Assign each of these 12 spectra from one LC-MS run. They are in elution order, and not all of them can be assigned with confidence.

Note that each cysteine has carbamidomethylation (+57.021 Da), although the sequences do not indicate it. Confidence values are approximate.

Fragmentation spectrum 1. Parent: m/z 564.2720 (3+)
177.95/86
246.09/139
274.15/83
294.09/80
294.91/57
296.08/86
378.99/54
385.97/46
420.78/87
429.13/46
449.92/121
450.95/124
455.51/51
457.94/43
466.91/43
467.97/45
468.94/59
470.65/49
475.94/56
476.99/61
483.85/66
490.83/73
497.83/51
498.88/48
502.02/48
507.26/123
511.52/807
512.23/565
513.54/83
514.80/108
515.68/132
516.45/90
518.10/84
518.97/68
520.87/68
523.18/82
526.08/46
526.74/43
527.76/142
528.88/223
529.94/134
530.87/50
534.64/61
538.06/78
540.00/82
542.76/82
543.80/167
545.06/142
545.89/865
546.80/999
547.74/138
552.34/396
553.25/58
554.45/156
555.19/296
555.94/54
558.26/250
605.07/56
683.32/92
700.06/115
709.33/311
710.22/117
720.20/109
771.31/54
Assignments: y9++ 511.52, b10++ 543.80, a2 or y4++ 246.09, y6 720.20, b8-H2O++ 420.78, b2 274.15, y10++ 540.00, b7 771.31
Candidates, best first:
#1 CINKPGTSLDNSEQK, highly likely
Molecular formula: C68H115N21O27S
Backbone bonds with an ion: 6 of 14
Order not shown by the fragments: C1-I2, N3-P5, S8-L9, N11-K15

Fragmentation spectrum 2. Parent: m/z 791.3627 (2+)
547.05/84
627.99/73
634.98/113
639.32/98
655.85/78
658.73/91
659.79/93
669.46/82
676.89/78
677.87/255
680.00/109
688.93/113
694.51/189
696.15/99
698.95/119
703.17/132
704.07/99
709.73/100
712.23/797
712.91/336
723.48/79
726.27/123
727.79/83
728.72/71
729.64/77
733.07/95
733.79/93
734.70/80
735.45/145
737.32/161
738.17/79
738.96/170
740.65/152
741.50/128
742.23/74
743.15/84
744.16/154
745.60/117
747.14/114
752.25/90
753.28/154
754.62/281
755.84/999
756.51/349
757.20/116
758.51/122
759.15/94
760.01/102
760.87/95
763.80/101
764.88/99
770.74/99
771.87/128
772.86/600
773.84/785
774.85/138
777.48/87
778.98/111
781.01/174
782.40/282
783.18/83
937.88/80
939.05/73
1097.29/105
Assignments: y14++ 712.23, precursor-H2O++ 782.40, y7 737.32, y7 M+1 738.17
Candidates, best first:
#1 TGPGPASYNTEGMTAK, highly likely
Molecular formula: C66H104N18O25S
Backbone bonds with an ion: 2 of 15
Order not shown by the fragments: T1-G2, P3-N9, T10-K16

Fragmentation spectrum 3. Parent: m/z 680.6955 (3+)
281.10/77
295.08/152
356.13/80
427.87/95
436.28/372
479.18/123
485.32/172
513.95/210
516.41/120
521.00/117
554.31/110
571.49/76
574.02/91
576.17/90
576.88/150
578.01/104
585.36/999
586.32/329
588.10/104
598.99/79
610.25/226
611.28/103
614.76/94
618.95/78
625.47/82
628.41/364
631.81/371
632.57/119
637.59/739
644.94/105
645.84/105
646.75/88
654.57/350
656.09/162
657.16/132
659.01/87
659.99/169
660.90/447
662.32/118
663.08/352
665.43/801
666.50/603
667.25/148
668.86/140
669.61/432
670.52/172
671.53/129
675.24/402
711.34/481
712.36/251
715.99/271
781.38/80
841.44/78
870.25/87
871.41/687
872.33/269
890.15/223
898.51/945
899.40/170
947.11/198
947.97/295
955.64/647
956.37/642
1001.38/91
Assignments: b10++ 585.36, y12++ 665.43, y8 871.41, b6 711.34, y6 675.24, y8++ 436.28, y13++ 715.99, y8 M+1 872.33, b6 M+1 712.36, b5 610.25, y4 479.18, y9++ 516.41, b5 M+1 611.28, b6++ 356.13, b14++ 781.38
Candidates, best first:
#1 RIINITPSNCPVPVNMSK, highly likely
Molecular formula: C87H150N26O26S2
Backbone bonds with an ion: 6 of 17
Order not shown by the fragments: R1-I5, P7-N9, P11-V12, P13-V14, N15-K18

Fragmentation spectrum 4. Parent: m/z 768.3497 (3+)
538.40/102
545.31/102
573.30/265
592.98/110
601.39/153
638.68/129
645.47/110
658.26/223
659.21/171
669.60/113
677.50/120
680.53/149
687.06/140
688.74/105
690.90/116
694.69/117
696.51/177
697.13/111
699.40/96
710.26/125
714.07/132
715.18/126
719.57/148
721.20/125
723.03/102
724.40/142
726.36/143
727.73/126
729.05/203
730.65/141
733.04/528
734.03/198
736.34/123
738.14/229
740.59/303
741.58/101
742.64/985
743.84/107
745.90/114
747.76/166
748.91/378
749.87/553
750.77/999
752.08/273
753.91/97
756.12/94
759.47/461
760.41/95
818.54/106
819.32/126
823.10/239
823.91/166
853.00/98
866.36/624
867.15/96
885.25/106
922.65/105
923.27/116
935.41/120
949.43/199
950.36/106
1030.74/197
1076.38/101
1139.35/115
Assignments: y15++ 866.36, b13++ 759.47, b5 573.30, y5 658.26, y8 949.43, y8 M+1 950.36, y16++ 922.65
Candidates, best first:
#1 DTDQIAQPCHGMYGAPLICR, highly likely
Molecular formula: C96H151N29O31S3
Backbone bonds with an ion: 5 of 19
Order not shown by the fragments: D1-Q4, A6-M12, G14-A15, P16-R20

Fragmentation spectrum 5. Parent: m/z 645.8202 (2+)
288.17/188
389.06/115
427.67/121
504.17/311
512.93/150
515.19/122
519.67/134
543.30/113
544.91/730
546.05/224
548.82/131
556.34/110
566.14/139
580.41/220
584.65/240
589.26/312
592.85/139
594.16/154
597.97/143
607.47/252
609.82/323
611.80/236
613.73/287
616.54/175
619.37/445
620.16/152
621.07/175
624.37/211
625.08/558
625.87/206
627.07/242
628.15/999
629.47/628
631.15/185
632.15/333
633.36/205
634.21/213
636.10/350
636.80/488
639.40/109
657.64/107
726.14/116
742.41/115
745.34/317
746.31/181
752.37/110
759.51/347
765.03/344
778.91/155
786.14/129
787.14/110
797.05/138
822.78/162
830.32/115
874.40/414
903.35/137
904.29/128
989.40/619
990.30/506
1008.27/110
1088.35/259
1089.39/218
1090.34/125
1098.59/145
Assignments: y9++ 544.91, y8 989.40, precursor-H2O++ 636.80, y7 874.40, y5 632.15, y6 745.34, y4 504.17, y9 or a10 1088.35, y10++ 580.41, y2 288.17, y6 M+1 746.31, y3 or a4 389.06
Candidates, best first:
#1 MAVDELQDTLR, almost certain
Molecular formula: C53H91N15O20S
Backbone bonds with an ion: 8 of 10
Order not shown by the fragments: D8-T9, L10-R11

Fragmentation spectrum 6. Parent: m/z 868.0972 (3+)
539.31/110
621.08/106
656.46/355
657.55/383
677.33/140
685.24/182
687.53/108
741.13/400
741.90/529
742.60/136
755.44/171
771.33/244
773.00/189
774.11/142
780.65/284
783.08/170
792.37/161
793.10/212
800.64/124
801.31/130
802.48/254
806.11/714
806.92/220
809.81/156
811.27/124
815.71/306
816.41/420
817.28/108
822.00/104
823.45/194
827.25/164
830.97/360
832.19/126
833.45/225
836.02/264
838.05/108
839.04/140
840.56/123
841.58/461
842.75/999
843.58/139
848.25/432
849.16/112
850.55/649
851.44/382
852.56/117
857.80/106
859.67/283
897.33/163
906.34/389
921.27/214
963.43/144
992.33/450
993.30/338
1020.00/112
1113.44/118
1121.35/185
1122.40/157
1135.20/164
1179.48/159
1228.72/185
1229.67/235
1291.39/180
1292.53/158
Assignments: b14++ 806.11, b13++ 741.90, b15++ 841.58, y10 992.33, b16++ 906.34, b11++ 656.46, y10 M+1 993.30, y9 921.27, y11 1121.35, b23++ or y23-H2O++ 1228.72, b12++ 685.24, y13 1291.39, y15++ or y21+++ 755.44, y8 792.37, y13 M+1 1292.53, y11 M+1 1122.40, b17++ 963.43, y7 677.33, b10++ 621.08
Candidates, best first:
#1 KPLHQLFTQFAGLEAEDDGSGDVK, highly likely
Molecular formula: C115H176N30O39
Backbone bonds with an ion: 8 of 23
Order not shown by the fragments: K1-F10, D18-K24

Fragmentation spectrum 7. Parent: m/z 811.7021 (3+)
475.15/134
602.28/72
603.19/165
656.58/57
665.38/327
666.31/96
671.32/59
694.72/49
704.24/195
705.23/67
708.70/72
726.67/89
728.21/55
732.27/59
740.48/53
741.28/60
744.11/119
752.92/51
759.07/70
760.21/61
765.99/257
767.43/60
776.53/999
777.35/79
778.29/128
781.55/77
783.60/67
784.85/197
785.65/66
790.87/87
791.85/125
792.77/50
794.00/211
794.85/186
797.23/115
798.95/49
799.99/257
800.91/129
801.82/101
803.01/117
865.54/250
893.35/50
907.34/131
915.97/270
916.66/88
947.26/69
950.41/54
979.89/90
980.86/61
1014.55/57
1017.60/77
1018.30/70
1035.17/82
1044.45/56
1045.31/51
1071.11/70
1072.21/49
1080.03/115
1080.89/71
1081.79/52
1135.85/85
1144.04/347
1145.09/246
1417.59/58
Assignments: b20++ 1144.04, b16++ 915.97, b14-H2O++ 799.99, b15++ 865.54, y6 704.24, y5 603.19, y4 475.15, b16-NH3++ or b16-H2O++ 907.34, b13++ 744.11, b19++ 1080.03, b17++ 979.89, y9 1017.60, b12++ 708.70, b7 759.07, y6 M+1 705.23, b7-H2O 741.28, b18++ 1044.45
Candidates, best first:
#1 HSYGNAEQDDLWAELTQEAQK, almost certain
Molecular formula: C104H153N29O39
Backbone bonds with an ion: 9 of 20
Order not shown by the fragments: H1-E7, Q8-W12, E14-L15

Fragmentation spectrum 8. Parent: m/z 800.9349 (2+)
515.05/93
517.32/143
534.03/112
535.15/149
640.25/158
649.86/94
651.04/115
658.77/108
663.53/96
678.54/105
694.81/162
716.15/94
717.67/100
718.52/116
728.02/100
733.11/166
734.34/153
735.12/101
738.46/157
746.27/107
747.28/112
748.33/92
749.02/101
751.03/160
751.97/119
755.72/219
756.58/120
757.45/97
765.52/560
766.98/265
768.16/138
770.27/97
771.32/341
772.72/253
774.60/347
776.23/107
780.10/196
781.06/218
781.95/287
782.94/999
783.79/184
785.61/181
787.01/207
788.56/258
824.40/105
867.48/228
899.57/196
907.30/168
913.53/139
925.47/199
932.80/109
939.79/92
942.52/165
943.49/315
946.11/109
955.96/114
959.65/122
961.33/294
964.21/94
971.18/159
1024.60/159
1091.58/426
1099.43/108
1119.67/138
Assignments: y10 961.33, b8 867.48, b6 640.25
Candidates, best first:
#1 NEALLVNIGSLSTGGR, about even

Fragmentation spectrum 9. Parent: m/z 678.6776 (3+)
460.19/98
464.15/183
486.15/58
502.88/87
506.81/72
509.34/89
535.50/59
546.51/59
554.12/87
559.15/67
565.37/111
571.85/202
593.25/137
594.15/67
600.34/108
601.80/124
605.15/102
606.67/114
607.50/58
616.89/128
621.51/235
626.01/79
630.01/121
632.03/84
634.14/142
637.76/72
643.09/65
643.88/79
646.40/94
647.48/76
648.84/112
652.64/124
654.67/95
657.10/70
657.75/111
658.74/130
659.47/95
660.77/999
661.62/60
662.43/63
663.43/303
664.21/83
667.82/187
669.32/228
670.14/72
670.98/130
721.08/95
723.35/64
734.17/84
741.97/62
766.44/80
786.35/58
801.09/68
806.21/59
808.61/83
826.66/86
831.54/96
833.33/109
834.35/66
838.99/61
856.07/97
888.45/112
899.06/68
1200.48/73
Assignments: b6 669.32, y3 464.15, y4 593.25, y7-NH3 888.45, b10++ 565.37, b12++ 657.75, y8++ 502.88, b6 M+1 670.14, b9-H2O++ 506.81, y4 M+1 594.15, y14++ 838.99
Candidates, best first:
#1 VEELTPFTIVALQECER, almost certain
Molecular formula: C89H144N22O30S
Backbone bonds with an ion: 7 of 16
Order not shown by the fragments: V1-E3, L4-P6, F7-I9, A11-L12, C15-R17

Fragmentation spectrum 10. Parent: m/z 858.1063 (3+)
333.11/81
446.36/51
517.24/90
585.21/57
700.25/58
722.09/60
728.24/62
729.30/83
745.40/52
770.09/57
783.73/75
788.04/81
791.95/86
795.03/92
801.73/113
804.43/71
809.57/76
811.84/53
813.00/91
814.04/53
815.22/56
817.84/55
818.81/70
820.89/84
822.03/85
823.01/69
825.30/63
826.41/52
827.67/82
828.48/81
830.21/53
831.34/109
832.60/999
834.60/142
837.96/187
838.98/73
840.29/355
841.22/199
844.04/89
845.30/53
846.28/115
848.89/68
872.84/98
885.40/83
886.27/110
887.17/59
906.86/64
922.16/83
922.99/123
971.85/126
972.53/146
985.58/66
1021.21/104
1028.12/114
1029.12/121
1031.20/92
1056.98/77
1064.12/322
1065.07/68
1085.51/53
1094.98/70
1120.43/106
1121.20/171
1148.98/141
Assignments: b22++ 1064.12, b24++ 1148.98, b20++ 971.85, b9 886.27, b23++ 1120.43, y21-H2O++ 1021.21, b18++ 872.84, y5 517.24, y17++ 844.04, y9 885.40, y7 729.30, y3 333.11, b9 M+1 887.17, b7 700.25, b6 585.21, y4 446.36
Candidates, best first:
#1 GDVLEADSVTNAIEGTDGVVIALGTR, highly likely
Molecular formula: C108H182N30O42
Backbone bonds with an ion: 11 of 25
Order not shown by the fragments: G1-A6, S8-V9, T10-D17, T25-R26

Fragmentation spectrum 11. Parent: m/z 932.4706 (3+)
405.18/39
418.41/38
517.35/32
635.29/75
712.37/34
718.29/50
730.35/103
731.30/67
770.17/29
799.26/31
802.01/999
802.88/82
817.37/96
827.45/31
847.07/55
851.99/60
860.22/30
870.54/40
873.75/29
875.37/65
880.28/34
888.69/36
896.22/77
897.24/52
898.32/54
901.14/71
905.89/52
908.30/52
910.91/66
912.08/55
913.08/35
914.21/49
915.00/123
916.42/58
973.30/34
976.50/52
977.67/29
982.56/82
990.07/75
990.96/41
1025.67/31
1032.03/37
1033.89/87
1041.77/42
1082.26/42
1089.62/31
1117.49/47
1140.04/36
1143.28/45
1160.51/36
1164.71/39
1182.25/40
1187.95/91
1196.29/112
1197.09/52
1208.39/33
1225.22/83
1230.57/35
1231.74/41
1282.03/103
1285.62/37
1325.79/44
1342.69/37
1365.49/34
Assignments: y22++ 1196.29, b7 730.35, b24++ 1282.03, b8 817.37, y19++ 1033.89, b23++ 1225.22, y18++ 990.07, y23++ 1231.74, b4 405.18, b11 1164.71, y4 418.41, b21++ 1140.04, b7-H2O 712.37, y5 517.35
Candidates, best first:
#1 YAVAPEVSPYSWLSNNSWGGIVALSK, highly likely
Molecular formula: C130H191N31O38
Backbone bonds with an ion: 9 of 25
Order not shown by the fragments: Y1-V3, P5-V7, P9-S11, W12-I21, S25-K26

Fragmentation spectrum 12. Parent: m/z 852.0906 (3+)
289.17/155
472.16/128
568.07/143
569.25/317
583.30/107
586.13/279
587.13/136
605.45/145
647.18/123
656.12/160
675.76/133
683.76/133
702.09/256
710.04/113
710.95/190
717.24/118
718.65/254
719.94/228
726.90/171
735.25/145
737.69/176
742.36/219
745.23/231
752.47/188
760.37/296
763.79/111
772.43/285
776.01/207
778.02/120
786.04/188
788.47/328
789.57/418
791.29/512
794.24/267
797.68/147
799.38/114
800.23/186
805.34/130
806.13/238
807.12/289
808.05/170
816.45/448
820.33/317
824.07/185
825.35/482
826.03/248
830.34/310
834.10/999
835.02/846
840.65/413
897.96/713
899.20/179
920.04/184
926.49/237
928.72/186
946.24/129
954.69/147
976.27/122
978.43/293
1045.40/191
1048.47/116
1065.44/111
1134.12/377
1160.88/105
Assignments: y17++ 897.96, y7 830.34, b7 760.37, b9 978.43, y13++ 702.09, y14++ 745.23, b13++ 656.12, y2 289.17, y18++ 954.69, b6 647.18, y6 717.24, b20++ 1048.47, b10 1065.44
Candidates, best first:
#1 DFSALLLFASSTGDGELLEEVANR, highly likely
Molecular formula: C112H176N28O40
Backbone bonds with an ion: 10 of 23
Order not shown by the fragments: D1-L6, F8-A9, T12-G13, D14-L17, V21-A22, N23-R24

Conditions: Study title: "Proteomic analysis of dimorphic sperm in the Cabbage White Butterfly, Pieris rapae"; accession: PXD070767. Organism(s): Pieris rapae rapae. The study characterizes the sperm proteome of the Cabbage White butterfly, comparing fertilizing eupyrene sperm with anucleate apyrene sperm. Sperm morphs were separated by panning from wild-caught adult males, pooled three males per biological replicate (six per morph), and analyzed label-free with technical replicates. Sperm from ejaculatory duct separated by panning in PBS with protease inhibitor, pelleted; tryptic peptides on 50 cm PepMap C18, 240 min gradient, Orbitrap Fusion Lumos DDA positive mode, CID MS2; label-free quantification in Proteome Discoverer 2.4. Recorded for this sample: health: wild-caught adult male. Protein digestion was performed with trypsin. Acquisition details: instrument Orbitrap Fusion Lumos, fragmentation CID. Fragments were measured at unit resolution, so match them within 0.5 m/z.